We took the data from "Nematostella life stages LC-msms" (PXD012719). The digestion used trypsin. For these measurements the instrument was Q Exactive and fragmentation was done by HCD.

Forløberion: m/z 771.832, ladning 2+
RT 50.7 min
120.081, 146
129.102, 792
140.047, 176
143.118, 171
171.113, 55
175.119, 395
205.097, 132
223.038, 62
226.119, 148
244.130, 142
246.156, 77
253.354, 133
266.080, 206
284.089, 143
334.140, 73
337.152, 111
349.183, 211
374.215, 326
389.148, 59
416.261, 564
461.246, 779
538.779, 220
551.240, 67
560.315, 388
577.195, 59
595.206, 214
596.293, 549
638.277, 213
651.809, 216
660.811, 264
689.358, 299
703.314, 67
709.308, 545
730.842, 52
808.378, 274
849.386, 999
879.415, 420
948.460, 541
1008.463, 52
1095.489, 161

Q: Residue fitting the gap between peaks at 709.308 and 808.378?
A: The peaks are 99.070 apart, matching valine (V) with residue mass 99.068.

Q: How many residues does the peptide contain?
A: Residues: 15.

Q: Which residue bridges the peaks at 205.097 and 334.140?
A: gap=129.043; residue=glutamate (E); residue mass=129.043

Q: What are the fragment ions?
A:
m/z 175.119: y(1)
m/z 349.183: y(3)
m/z 551.240: y(5)
m/z 638.277: y(6)
m/z 709.308: y(7)
m/z 808.378: y(8)
m/z 879.415: y(9)
m/z 1008.463: y(10)
m/z 1095.489: y(11)
m/z 205.097: b(2)
m/z 334.140: b(3)
m/z 120.081: imm. F

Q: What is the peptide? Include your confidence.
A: FGENSEAVASSDSSR
Estimated confidence: 90%

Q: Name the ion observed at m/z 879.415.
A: What appears at m/z 879.415 is y(9), namely the last 9 residues (AVASSDSSR), charge 1+.

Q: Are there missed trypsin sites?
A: Missed sites: 0.

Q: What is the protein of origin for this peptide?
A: Carbohydrate kinase PfkB domain-containing protein (NEMVEDRAFT_v1g192278, A7SQ37), residues 482 to 496.

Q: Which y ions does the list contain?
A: y1, y3, y5, y6, y7, y8, y9, y10 and y11.